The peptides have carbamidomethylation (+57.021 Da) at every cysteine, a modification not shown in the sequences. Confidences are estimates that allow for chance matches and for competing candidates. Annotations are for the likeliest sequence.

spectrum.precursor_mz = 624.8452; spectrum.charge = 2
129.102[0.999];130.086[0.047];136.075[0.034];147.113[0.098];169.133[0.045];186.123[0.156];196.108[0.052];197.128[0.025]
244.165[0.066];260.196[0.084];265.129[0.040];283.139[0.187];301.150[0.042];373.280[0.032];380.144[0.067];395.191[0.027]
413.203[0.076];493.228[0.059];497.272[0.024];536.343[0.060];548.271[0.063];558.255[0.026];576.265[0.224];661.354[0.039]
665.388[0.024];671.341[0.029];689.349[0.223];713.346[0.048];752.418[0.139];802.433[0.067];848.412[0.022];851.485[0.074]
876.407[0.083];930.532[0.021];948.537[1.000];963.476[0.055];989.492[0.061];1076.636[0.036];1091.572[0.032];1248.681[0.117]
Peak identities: 147.11 [y1] | 260.20 [y2] | 373.28 [y3] | 536.34 [y4] | 665.39 [y5] | 752.42 [y6] | 851.49 [y7] | 948.54 [y8] | 1076.64 [y9] | 301.15 [b3] | 497.27 [b5] | 713.35 [b7] | 876.41 [b8] | 989.49 [b9] | 129.10 [y1-H2O] | 130.09 [y1-NH3] | 930.53 [y8-H2O] | 283.14 [b3-H2O] | 848.41 [a8] | 1248.68 [precursor] | 169.13 [internal PV-CO] | 186.12 [internal GK] | 197.13 [internal PV] | 380.14 [internal SEY] | 413.20 [internal PVSE] | 493.23 [internal SEYI] | 576.27 [internal PVSEY] | 689.35 [internal PVSEYI] | 136.08 [immonium Y]
Ranking:
1) DGKPVSEYIIK: 99%
Modified residues: none | Precursor mass error: -0.2 ppm | Share of listed intensity explained: 89% | Bonds covered: 9 of 10 | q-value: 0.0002 | Measured neutral mass: 1247.676 Da

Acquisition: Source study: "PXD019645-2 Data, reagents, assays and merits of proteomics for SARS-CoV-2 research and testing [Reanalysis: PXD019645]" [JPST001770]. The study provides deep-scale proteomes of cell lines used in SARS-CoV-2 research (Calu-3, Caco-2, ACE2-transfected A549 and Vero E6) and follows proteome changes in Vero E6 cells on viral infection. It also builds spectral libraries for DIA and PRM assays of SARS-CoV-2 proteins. Peptides were produced with trypsin as the protease. Spectrometer: Orbitrap Fusion Lumos.